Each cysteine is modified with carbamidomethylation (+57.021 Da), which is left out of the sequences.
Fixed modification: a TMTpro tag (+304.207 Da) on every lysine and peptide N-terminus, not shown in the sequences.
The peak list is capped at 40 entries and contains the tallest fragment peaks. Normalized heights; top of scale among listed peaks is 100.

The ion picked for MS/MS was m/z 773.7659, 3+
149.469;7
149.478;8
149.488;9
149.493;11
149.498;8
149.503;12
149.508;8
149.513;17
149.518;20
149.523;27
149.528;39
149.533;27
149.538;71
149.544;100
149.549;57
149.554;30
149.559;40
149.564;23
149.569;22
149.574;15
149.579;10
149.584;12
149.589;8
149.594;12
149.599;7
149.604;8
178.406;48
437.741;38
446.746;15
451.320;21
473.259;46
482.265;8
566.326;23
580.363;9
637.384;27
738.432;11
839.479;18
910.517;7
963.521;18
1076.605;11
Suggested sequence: NFPQTALVSFATTGEK, probability 99%
Modifications: only the fixed ones; Error: -0.4 ppm; Source protein: ER membrane protein complex subunit 1 (EMC1, Q8N766); Taxon: Homo sapiens; Precursor neutral mass: 2318.276 Da
Peak identities: 451.320 (y1 +K), 580.363 (y2 +E), 637.384 (y3 +G), 738.432 (y4 +T), 839.479 (y5 +T), 910.517 (y6 +A), 566.326 (b2 +NF), 963.521 (b6), 1076.605 (b7 +L)

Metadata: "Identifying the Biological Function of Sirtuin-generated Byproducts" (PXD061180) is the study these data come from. The sample material stems from Homo sapiens. Experimental condition: strain: HCT116; material: cell lysate; extract: soluble fraction after 48-58 °C heat gradient; multiplexed treatments: water control, O-acetyl-ADP-ribose, ADP-ribose, nicotinamide, NAD, AMP (1 mM each). Peptides were generated by digestion with trypsin. Instrument: Orbitrap Fusion Lumos, HCD.